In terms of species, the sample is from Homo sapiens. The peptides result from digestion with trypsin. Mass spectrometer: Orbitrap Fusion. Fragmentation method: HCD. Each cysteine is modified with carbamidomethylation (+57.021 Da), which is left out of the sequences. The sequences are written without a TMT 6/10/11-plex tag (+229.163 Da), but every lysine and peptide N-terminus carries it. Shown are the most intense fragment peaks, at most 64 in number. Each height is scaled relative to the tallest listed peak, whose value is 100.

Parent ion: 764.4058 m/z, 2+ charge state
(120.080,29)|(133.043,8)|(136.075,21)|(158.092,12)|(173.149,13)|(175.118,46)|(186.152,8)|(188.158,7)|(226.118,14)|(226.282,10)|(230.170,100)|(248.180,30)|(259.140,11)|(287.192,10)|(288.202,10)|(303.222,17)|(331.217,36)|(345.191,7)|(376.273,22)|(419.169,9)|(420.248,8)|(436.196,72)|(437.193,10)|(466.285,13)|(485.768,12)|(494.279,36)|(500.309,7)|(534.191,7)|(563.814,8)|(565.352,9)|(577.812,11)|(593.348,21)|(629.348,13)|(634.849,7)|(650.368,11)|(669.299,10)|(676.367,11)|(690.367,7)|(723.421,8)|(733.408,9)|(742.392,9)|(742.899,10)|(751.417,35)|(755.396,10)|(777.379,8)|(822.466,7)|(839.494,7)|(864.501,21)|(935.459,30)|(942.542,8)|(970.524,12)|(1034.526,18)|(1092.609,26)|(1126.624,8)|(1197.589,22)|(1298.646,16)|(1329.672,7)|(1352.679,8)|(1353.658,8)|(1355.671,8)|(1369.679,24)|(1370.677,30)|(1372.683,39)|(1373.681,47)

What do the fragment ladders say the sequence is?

At charge 2+, a precursor m/z of 764.4058 gives a neutral mass of 1526.797 Da.

From a start of water plus a proton (19.018), the y ions read from the C-terminal end:
y1 175.118: +156.100 = R
y3 436.196: +261.078 = possibly C(+57.02) + T, or M(+15.99) + N (order not shown)
y ion 935.459: +499.263 = a gap, not read here
y ion 1034.526: +99.067 = V
y ion 1197.589: +163.063 = Y
Gap between the last y ion and the whole peptide (MH+): 330.22 = T with the terminal +229.16

Start at 1.007 (a proton) and follow the b series from the N-terminus:
b1 331.217: +330.210 = T with the terminal +229.16
b2 494.279: +163.062 = Y
b3 593.348: +99.069 = V
b4 650.368: +57.020 = G
b5 751.417: +101.049 = T
b6 864.501: +113.084 = L/I
b8 1092.609: +228.108 = possibly D + L/I, or E + V, or M + P (order not shown)
MH+ - H2O - last b ion: 417.18 = a gap, not read here

Sequence with mass gaps: TYVGTL<228.108><261.078>R. Read L as L or I.

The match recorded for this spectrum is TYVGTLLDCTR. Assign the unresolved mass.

LD accounts for the 228.108 gap (calc. 228.111).
C(cam)T accounts for the 261.078 gap (calc. 261.078).
Its calculated mass is 1526.797 Da, and the precursor gives 1526.797.

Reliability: confident, 99%
Annotation: 175.118 y_1 | 436.196 y_3 | 935.459 y_8 | 1034.526 y_9 | 1197.589 y_10 | 331.217 b_1 | 494.279 b_2 | 593.348 b_3 | 650.368 b_4 | 751.417 b_5 | 864.501 b_6 | 1092.609 b_8 | 158.092 y_1-NH3 | 259.140 y_2-NH3 | 419.169 y_3-NH3 | 534.191 y_4-NH3 | 733.408 b_5-H2O | 303.222 a_1 | 466.285 a_2 | 565.352 a_3 | 723.421 a_5 | 755.396 prec-H2O 2+ | 133.043 Imm-C(cam) | 136.075 Imm-Y | 230.170 whole tag